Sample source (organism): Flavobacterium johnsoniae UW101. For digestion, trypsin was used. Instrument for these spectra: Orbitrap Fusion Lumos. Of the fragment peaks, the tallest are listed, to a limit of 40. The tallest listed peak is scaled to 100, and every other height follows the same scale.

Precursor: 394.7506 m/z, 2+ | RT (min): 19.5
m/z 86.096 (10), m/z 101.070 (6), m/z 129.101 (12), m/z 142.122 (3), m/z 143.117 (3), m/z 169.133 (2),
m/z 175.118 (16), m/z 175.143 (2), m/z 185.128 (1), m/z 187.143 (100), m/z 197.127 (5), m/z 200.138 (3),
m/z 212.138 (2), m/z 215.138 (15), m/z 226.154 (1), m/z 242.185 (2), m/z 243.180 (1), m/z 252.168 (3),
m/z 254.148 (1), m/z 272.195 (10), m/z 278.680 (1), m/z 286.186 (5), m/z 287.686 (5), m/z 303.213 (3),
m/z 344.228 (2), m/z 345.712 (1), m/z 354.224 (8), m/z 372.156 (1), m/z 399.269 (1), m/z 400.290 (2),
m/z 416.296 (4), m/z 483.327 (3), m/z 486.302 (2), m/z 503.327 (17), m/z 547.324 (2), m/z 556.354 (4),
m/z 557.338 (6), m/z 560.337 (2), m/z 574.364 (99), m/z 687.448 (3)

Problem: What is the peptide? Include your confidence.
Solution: {"TIASIKR": 0.99}

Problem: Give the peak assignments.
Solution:
86.10: Imm-L/I
175.12: y1
185.13: internal-IA
187.14: a2
197.13: b2-H2O
215.14: b2
242.19: internal-IK
252.17: y4^2
278.68: y5-H2O^2
286.19: y2-NH3
287.69: y5^2
303.21: y2
344.23: y6^2
399.27: y3-NH3
416.30: y3
503.33: y4
556.35: y5-H2O
557.34: y5-NH3
574.36: y5
687.45: y6

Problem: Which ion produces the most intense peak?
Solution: The ion at m/z 187.143 is a2, corresponding to the first 2 residues (TI), charge 1+, minus CO.